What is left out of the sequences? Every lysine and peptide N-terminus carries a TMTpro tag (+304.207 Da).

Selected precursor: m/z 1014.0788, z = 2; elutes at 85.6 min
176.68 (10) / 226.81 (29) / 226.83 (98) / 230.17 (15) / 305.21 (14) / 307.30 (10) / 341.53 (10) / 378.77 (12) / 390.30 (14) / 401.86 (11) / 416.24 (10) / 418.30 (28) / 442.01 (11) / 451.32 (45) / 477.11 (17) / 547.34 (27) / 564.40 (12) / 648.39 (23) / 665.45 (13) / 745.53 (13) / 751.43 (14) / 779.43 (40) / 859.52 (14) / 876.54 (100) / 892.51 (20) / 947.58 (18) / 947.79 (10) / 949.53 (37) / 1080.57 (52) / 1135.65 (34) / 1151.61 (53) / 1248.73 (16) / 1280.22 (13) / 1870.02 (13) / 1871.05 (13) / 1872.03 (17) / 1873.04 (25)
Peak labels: 876.54 -> y5, 1151.61 -> b8, 1080.57 -> b7, 451.32 -> y1, 779.43 -> b4, 949.53 -> b6, 1135.65 -> y8, 418.30 -> b1, 547.34 -> b2, 648.39 -> b3, 892.51 -> b5, 947.58 -> y6, 1248.73 -> y9, 305.21 -> cleaved tag, 751.43 -> a4, 859.52 -> y5-NH3, 390.30 -> a1, 665.45 -> y3, 564.40 -> y2
Proposed sequence: IETMLGMAPNTLK
Est. probability: 99%
Molecular formula: C77[13C]14H157N17[15N]4O25S2 | Intensity explained: 63% | Backbone bonds with an ion: 11 of 12 | Order taken from the database: P9-N10

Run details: The digest was prepared with trypsin. The mass spectrometer used for acquisition was Orbitrap Fusion Lumos.